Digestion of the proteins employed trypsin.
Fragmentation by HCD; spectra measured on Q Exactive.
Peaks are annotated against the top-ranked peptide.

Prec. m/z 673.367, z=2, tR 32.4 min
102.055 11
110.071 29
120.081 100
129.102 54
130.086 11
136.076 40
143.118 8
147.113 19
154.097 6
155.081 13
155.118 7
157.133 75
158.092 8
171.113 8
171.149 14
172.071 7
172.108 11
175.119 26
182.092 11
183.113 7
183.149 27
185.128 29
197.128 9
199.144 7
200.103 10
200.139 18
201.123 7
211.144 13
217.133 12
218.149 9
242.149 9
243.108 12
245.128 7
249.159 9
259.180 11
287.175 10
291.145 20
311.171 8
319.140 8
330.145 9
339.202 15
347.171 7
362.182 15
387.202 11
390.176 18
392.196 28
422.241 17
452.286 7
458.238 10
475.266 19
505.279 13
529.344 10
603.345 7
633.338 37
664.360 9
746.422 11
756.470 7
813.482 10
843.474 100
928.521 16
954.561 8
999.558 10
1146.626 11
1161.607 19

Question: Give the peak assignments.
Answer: 120.081 -> imm F | 129.102 -> y1-H2O | 130.086 -> y1-NH3 | 143.118 -> internal-LG-CO | 147.113 -> y1 | 157.133 -> a2 | 171.113 -> internal-LG | 172.071 -> internal-GGG | 183.149 -> internal-PI-CO | 185.128 -> b2 | 200.139 -> y2-H2O | 201.123 -> y2-NH3 | 211.144 -> internal-PI | 217.133 -> internal-FP-CO | 218.149 -> y2 | 242.149 -> b3 | 245.128 -> internal-FP | 319.140 -> internal-GGGF | 339.202 -> internal-PIGA | 392.196 -> y3 | 422.241 -> y8 2+ | 452.286 -> internal-PIGAL | 505.279 -> y4 | 633.338 -> y6 | 664.360 -> precursor-H2O 2+ | 746.422 -> y7 | 843.474 -> y8 | 1161.607 -> y12

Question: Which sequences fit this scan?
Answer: ALGGGFPIGALC[Propionamide]AK
Confidence in the match: very likely

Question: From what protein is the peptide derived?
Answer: Acetylornithine aminotransferase (argD, A3DGK8, Acetivibrio thermocellus), residues 254 to 267.

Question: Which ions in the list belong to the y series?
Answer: y1, y2, y3, y4, y6, y7, y8 and y12.

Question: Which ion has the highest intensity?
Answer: The peak at m/z 120.081 comes from imm F, that is, the immonium ion of phenylalanine.